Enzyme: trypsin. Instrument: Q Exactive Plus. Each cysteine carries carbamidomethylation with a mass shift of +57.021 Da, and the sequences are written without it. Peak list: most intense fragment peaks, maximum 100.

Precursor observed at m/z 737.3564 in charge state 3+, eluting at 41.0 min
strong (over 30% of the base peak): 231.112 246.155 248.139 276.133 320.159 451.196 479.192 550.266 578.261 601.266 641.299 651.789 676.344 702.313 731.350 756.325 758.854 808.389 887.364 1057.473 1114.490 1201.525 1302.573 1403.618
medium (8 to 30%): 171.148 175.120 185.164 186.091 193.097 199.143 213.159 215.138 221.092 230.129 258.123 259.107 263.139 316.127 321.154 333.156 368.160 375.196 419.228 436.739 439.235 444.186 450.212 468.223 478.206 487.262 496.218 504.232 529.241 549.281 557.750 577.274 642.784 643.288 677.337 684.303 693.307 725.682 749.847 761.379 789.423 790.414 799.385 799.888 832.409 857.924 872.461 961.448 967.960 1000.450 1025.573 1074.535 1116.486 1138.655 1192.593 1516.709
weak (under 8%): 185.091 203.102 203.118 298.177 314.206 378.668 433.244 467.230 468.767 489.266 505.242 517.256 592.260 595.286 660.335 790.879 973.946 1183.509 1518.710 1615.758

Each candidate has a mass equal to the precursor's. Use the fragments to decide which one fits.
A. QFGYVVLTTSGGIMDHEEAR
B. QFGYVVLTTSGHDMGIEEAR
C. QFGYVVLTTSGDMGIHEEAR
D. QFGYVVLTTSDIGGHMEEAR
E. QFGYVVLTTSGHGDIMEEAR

Option A: QFGYVVLTTSGGIMDHEEAR. Tally of matched b and y ions: 30 for A, 24 for B, 26 for C, 22 for D and 24 for E.

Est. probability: 99%
Assigned peaks: y_7 = 887.364, y_5 = 641.299, y_11 = 1201.525, y_14++ = 758.854, y_10 = 1114.490, y_13++ = 702.313, b_4-NH3 = 479.192, prec-H2O+++ = 731.350, y_15++ = 808.389, y_12 = 1302.573, y_12++ = 651.789, a_2 = 248.139, y_13 = 1403.618, y_6 = 756.325, b_5-NH3 = 578.261, y_2 = 246.155, y_11++ = 601.266, b_6-H2O = 676.344, int GYV = 320.159, y_9 = 1057.473, b_2 = 276.133, y_16++ = 857.924, int GY-CO = 193.097, b_5-H2O = 577.274, y_10++ = 557.750, y_14 = 1516.709, y_7++ = 444.186, b_2-NH3 = 259.107, b_7-H2O = 789.423, b_3 = 333.156, b_12-H2O = 1192.593, y_8 = 1000.450, int VL-CO = 185.164, int VL = 213.159, int FGY = 368.160, b_4-H2O = 478.206, y_3 = 375.196, y_18++ = 967.960, int VV = 199.143, b_3-NH3 = 316.127, y_1 = 175.120, b_2-H2O = 258.123, int GYVV = 419.228, y_9++ = 529.241, y_5++ = 321.154, int VV-CO = 171.148, y_13-H2O++ = 693.307, b_4 = 496.218, y_14-H2O++ = 749.847, y_12-H2O++ isotope = 643.288, int GY = 221.092, y_15-H2O++ isotope = 799.888, b_7-NH3 = 790.414, a_4 = 468.223, y_12-H2O++ = 642.784, int YV = 263.139, int LT = 215.138, y_15-H2O++ = 799.385, b_18-H2O++ = 973.946, y_6++ = 378.668, y_15 = 1615.758, int TT-H2O = 185.091, int TT = 203.102, int VLT = 314.206, b_5 = 595.286, y_11-H2O++ = 592.260, int FGYV = 467.230, y_11-H2O = 1183.509
Likely also present: ALTRPTQVSAILEATDLQER (3+, m/z 738.07): y_6 = 761.379, y_7 = 832.409, b_10 = 1025.573, y_9 = 1074.535, b_11 = 1138.655